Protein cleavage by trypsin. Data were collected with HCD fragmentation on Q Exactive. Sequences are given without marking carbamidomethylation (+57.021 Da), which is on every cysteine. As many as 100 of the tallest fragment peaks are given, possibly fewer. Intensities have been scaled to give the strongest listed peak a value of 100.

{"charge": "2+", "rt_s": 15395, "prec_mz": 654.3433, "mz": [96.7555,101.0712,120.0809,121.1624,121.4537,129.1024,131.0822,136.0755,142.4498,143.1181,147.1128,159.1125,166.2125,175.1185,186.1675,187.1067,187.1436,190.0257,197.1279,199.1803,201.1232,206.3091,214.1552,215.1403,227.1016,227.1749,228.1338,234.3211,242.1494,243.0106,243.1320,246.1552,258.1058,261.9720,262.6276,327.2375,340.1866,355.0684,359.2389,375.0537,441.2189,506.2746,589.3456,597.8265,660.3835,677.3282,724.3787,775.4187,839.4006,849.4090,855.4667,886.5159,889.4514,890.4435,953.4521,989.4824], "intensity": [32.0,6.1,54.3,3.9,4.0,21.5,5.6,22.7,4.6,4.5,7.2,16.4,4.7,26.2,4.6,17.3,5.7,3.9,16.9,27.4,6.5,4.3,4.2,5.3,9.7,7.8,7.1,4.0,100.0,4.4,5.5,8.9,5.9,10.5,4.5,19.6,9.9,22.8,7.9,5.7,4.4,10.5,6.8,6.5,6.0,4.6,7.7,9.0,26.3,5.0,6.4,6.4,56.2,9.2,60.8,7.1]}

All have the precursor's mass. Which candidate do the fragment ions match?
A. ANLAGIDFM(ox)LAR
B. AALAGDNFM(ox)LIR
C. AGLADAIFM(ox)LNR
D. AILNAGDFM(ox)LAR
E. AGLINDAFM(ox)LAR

E, namely AGLINDAFM(ox)LAR.

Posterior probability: 99%
Assigned peaks: 101.07 [a2], 120.08 [imm(F)], 175.12 [y1], 199.18 [int LI-CO], 214.16 [a3], 227.17 [int LI], 228.13 [int IN], 242.15 [b3], 246.16 [y2], 359.24 [y3], 506.27 [y4], 589.35 [y5-CH4SO], 660.38 [y6-CH4SO], 724.38 [y6], 839.40 [y7], 889.45 [y8-CH4SO], 953.45 [y8]